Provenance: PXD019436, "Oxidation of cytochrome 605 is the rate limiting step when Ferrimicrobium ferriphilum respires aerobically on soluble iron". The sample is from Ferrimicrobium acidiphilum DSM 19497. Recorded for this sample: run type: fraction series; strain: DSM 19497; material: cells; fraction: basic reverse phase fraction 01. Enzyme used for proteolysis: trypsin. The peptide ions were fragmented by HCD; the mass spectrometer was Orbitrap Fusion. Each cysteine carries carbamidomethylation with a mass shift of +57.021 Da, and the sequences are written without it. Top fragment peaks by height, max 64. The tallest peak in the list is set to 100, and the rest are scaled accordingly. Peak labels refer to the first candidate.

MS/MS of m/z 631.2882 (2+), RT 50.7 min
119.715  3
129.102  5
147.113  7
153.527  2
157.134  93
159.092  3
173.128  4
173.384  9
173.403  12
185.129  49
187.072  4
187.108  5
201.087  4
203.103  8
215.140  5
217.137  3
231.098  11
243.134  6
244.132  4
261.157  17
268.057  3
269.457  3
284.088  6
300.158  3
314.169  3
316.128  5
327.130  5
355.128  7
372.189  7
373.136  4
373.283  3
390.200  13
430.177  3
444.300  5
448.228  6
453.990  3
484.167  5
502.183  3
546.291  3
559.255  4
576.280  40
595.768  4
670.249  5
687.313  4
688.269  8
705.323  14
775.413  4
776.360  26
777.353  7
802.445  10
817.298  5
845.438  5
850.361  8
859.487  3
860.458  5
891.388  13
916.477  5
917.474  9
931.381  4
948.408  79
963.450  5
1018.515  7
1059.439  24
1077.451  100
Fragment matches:
1077.451 y_9
157.134 a_2
948.408 y_8
185.129 b_2
576.280 y_4
776.360 y_6
1059.439 y_9-H2O
261.157 y_2
705.323 y_5
390.200 y_3
891.388 y_7
147.113 y_1
372.189 y_3-H2O
243.134 int. LE
215.140 int. LE-CO
316.128 int. EW
129.102 y_1-H2O
373.136 int. EGDA
931.381 y_8-NH3
244.132 y_2-NH3
687.313 y_5-H2O
201.087 int. AE
595.768 y_10²⁺
559.255 y_4-NH3
187.072 int. EG
300.158 int. LEG
314.169 b_3
159.092 W immonium
Sequence: ALEGDAEWENK
Assignment confidence: high
Not ruled out: none found
Molecular formula: C54H80N14O21; Intensity explained: 73%; Bonds covered: 10 of 10; Protein match: Elongation factor Tu (tuf, A0A0D8FWX0); Taxon: Ferrimicrobium acidiphilum